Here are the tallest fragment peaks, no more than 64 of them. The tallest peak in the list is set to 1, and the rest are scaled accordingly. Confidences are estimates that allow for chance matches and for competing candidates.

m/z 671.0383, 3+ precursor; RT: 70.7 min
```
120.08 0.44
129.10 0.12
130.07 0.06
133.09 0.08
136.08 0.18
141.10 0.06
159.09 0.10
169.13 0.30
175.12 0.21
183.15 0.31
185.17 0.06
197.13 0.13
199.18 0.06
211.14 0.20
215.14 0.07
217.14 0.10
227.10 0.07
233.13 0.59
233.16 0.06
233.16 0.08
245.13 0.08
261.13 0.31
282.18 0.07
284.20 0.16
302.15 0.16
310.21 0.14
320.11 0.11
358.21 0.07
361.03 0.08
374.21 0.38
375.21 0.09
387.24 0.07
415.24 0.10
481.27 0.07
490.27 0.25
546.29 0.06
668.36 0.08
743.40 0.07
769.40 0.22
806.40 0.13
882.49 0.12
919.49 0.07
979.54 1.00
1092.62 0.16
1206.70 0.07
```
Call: M[+15.9949]LLMMGLLLPLTYAMKR
Match probability: 0.95
Could also be: none
PTMs: oxidation on M1 | Molecular formula: C91H159N21O21S4 | Mass error: +1.4 ppm | Bond coverage: 9 of 16 | Order not shown by the fragments: M1-L2, M4-L7, Y13-K16
Peak annotations:
- 136.08: imm. Y
- 175.12: y1
- 183.15: LP-CO internal
- 197.13: b2-CH4SO
- 211.14: LP internal
- 215.14: LT internal
- 217.14: LM-CO internal
- 233.13: a2
- 245.13: LM internal
- 261.13: b2
- 284.20: GLL internal
- 302.15: MGL internal
- 310.21: b3-CH4SO
- 320.11: MMG internal
- 374.21: b3
- 415.24: MGLL internal
- 481.27: y8-H2O++
- 490.27: y8++
- 668.36: y5
- 769.40: y6
- 806.40: b7
- 882.49: y7
- 919.49: b8
- 979.54: y8
- 1092.62: y9

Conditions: The biological material was derived from Mus musculus. The proteins were cleaved with trypsin. The instrument was Q Exactive HF, and the fragmentation method was HCD.